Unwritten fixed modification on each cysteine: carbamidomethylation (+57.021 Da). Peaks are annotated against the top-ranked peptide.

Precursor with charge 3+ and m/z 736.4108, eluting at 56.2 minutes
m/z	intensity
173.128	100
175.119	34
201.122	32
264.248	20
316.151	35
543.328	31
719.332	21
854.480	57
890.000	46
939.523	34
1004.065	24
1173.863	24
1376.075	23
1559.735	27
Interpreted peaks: 173.128 a2, 854.480 y16(2+), 890.000 y17(2+), 316.151 b3, 175.119 y1, 939.523 y9, 201.122 b2, 543.328 y5, 1004.065 y19(2+)
Call: SLDLAGNQLSRLPEGLPASLR [90%]
Mods: none; Elemental formula: C95H163N29O31; Theoretical neutral mass: 2206.2070 Da; Mass error: +1.6 ppm; Backbone bonds with an ion: 7 of 20; Measured neutral mass: 2206.211 Da; Residues whose order the peaks leave open: S1-L2, G6-L12, P13-L16, P17-L20

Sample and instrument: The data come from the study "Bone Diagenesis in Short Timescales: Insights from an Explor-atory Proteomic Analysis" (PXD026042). This sample is of Rattus rattus origin. Recorded for this sample: material: limb bone; extract: acid-insoluble guanidine hydrochloride extract. Peptides were produced with trypsin as the protease. Which instrument? Q Exactive HF.